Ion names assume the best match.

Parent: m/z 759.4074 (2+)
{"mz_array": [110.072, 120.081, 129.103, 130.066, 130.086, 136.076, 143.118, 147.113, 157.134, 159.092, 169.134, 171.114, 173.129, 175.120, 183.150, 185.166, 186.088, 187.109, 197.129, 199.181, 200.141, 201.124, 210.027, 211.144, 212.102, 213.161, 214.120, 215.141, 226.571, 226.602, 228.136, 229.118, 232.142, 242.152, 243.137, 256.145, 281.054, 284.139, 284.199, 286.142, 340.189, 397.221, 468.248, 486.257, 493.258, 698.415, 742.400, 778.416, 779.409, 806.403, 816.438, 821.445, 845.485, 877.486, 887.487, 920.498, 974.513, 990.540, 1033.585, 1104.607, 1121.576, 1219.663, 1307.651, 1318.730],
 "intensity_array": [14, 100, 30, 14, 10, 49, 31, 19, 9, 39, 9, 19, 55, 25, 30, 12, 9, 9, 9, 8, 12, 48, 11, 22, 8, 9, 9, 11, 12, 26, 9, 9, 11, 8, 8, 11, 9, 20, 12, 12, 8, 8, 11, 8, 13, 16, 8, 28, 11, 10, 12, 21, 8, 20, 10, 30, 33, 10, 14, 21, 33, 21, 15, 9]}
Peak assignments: {"175.120": "y1", "816.438": "y7", "887.487": "y8", "974.513": "y9", "1121.576": "y10", "1307.651": "y11", "211.144": "b2", "397.221": "b3", "183.150": "a2", "120.081": "imm. F", "159.092": "imm. W"}
Leading candidate: LPWFSAAWLGVDR (confidence 0.99)
Elemental formula: C74H104N18O17
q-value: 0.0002
Observed mass: 1516.800 Da
Stretches of unproven order: L1-P2, A7-D12

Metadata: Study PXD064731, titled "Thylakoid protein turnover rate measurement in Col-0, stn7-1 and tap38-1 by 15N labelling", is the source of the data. The sample was prepared from Arabidopsis thaliana. Recorded for this sample: strain: Col-0; genotype: wild type; treatment: 15N metabolic labelling. Proteolysis was carried out with trypsin. MS2 spectra: HCD, acquired on Orbitrap Exploris 240.